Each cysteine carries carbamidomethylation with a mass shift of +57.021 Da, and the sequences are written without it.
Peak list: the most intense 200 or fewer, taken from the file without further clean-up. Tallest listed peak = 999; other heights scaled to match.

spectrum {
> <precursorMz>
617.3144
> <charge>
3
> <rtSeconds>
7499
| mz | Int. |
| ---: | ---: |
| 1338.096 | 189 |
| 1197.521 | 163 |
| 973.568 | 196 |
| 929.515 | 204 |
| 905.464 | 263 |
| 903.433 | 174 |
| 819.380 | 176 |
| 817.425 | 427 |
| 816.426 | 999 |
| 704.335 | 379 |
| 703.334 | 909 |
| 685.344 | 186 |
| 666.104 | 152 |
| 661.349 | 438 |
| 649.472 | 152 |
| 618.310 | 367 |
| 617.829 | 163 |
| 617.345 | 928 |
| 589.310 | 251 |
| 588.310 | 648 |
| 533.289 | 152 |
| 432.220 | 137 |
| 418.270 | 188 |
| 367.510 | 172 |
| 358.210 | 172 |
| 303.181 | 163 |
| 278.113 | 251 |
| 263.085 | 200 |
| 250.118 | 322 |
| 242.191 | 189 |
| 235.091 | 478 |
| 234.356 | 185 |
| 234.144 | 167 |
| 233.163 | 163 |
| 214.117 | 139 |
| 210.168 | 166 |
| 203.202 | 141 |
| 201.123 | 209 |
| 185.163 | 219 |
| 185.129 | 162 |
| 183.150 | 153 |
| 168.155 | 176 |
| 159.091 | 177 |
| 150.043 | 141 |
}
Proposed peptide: NYESLVNTLLDGVEQR
Chance of being right: 90%
Modified residues: none; Molecular formula: C79H128N22O29; Bond coverage: 7 of 15; Order not shown by the fragments: N1-Y2, E3-T8, G12-V13, Q15-R16
Matched peaks:
201.123 → int(SL)
214.117 → int(VN)
250.118 → a2+
278.113 → b2+
303.181 → y2+
432.220 → y3+
588.310 → y5+
589.310 → y5+ iso1
703.334 → y6+
704.335 → y6+ iso1
816.426 → y7+
817.425 → y7+ iso1
903.433 → b8-H2O+
929.515 → y8+

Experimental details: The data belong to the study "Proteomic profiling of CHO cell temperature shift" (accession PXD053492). The biological material was derived from Cricetulus griseus. The sample: strain: CHO-K1 (monoclonal antibody producing); material: cells; medium: SFM-II; treatment: temperature shift to 31 °C. The peptides result from digestion with trypsin. Acquired on Orbitrap Eclipse with HCD.